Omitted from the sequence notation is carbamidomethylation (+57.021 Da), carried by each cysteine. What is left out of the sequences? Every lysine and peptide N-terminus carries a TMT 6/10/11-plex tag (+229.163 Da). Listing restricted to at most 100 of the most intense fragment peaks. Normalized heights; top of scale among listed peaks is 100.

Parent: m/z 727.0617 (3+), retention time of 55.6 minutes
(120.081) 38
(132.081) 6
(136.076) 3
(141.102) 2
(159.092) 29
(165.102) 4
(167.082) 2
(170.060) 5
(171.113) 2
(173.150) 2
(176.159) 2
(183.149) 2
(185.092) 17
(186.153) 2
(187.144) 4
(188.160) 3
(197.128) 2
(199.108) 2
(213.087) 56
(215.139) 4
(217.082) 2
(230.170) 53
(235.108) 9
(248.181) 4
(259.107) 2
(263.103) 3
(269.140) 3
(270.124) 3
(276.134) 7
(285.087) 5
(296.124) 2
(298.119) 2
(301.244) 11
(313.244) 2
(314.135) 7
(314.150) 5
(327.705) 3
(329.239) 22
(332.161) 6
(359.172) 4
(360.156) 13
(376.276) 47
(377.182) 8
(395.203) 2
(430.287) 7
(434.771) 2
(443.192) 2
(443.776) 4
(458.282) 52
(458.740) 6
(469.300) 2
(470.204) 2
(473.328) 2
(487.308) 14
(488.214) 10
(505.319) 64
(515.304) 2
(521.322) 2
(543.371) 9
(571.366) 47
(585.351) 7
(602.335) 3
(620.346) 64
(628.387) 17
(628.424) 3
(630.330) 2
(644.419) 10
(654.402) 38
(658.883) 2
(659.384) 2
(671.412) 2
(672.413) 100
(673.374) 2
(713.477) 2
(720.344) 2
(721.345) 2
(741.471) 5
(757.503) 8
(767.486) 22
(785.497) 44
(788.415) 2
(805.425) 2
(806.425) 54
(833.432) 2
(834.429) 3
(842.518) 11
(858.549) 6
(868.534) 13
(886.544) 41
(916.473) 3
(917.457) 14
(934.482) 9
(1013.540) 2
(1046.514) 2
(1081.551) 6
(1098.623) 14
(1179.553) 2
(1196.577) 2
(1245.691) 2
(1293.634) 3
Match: VELTITPDFQWDEK
Confidence: 99%
Modified residues: only the fixed ones | Elemental formula: C95[13C]8H157N19[15N]2O30 | Calculated mass: 2178.1614 Da | Error: +0.8 ppm | Intensity explained: 85% | Bonds covered: 13 of 13
Fragment matches:
  120.081 immonium F
  159.092 immonium W
  171.113 int. TP-CO
  185.092 int. PD-CO
  187.144 int. LT-CO
  197.128 int. LT-H2O
  199.108 int. TP
  213.087 int. PD
  215.139 int. LT
  230.170 whole tag
  235.108 int. DF-CO
  263.103 int. DF
  276.134 int. FQ
  296.124 int. TPD-H2O
  301.244 a1
  314.135 int. TPD
  329.239 b1
  360.156 int. PDF
  376.276 y1
  395.203 y4-NH3^2+
  430.287 a2
  458.282 b2
  458.740 y5-H2O^2+
  487.308 y2-H2O
  488.214 int. PDFQ
  505.319 y2
  543.371 a3
  571.366 b3
  602.335 y3-H2O
  620.346 y3
  644.419 a4
  654.402 b4-H2O
  672.413 b4
  757.503 a5
  767.486 b5-H2O
  785.497 b5
  788.415 y4-H2O
  806.425 y4
  858.549 a6
  868.534 b6-H2O
  886.544 b6
  916.473 y5-H2O
  917.457 y5-NH3
  934.482 y5
  1081.551 y6
  1098.623 b8
  1179.553 y7-NH3
  1196.577 y7
  1245.691 b9
  1293.634 y8

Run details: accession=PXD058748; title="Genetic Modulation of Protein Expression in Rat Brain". Species: Rattus norvegicus. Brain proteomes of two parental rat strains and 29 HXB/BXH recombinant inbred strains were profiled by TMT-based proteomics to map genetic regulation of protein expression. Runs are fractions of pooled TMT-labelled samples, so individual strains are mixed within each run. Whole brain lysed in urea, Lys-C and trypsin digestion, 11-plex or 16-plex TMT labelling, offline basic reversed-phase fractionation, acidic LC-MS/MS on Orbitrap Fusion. The digesting enzyme was trypsin. Instrument: Orbitrap Fusion; fragmentation: HCD.